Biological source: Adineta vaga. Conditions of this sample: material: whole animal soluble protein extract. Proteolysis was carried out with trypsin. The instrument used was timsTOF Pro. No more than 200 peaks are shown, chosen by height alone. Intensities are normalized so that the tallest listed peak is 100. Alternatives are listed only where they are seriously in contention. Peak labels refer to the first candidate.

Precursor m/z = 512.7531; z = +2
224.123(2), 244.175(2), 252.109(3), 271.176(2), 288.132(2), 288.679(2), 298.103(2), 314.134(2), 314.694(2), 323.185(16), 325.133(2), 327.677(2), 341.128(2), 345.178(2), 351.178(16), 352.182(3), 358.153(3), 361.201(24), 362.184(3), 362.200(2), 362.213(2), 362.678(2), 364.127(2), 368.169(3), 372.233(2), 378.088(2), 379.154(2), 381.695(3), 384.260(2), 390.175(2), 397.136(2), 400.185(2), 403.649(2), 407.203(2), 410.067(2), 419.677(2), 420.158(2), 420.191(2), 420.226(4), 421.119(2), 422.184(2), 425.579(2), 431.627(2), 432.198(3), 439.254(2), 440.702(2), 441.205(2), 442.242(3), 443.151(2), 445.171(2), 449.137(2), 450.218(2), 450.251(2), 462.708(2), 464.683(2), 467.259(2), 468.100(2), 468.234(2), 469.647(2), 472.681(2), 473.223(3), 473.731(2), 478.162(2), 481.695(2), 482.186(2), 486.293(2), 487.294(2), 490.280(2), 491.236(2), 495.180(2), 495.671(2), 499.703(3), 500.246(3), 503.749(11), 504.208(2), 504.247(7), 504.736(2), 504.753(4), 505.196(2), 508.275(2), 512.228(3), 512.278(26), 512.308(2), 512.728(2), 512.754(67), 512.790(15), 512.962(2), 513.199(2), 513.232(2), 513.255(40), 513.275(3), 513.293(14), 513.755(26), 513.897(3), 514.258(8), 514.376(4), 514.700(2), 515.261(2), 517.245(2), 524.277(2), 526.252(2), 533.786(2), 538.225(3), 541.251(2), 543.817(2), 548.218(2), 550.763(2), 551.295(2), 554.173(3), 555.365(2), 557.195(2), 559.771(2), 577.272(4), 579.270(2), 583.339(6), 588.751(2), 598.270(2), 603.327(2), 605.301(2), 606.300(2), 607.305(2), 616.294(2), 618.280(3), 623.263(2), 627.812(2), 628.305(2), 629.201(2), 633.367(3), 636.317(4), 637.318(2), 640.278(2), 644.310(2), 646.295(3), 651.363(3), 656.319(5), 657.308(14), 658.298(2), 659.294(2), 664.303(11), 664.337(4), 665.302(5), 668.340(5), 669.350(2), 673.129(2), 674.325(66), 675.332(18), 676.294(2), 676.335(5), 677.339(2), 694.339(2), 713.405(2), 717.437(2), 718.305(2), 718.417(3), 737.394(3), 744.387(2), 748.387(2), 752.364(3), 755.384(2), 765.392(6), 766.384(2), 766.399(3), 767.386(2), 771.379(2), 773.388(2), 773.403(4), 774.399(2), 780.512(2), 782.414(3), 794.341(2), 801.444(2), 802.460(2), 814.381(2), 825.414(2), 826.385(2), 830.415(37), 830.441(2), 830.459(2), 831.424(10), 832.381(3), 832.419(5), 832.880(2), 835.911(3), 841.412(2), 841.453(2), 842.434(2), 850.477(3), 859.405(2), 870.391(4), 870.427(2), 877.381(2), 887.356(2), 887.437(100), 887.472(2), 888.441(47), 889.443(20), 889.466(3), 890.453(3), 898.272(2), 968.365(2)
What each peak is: 887.437 [y8+] | 512.754 [prec++] | 674.325 [y5+] | 888.441 [y8+ isotope] | 830.415 [y7+] | 361.201 [y2+] | 889.443 [y8+ 2nd isotope] | 675.332 [y5+ isotope] | 351.178 [b4+] | 323.185 [a4+] | 503.749 [prec-H2O++] | 664.303 [b7+] | 831.424 [y7+ isotope] | 504.247 [prec-H2O++ isotope] | 656.319 [y5-H2O+] | 665.302 [b7+ isotope] | 676.335 [y5+ 2nd isotope] | 577.272 [y4+] | 504.753 [prec-H2O++ 2nd isotope] | 352.182 [b4+ isotope] | 890.453 [y8+ 3rd isotope] | 646.295 [b7-H2O+] | 252.109 [b3+] | 773.388 [y6+] | 362.200 [y2+ isotope] | 314.134 [int. PSE] | 677.339 [y5+ 3rd isotope] | 755.384 [y6-H2O+]
Leading candidate: HGGVPSEWR (confidence 99%)
Theoretical neutral mass: 1023.4886 Da
Mass error: +2.9 ppm
Matched intensity: 49%
Bonds covered: 6 of 8
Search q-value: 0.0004
Precursor neutral mass: 1023.492 Da
Order not shown by the fragments: S6-E7, W8-R9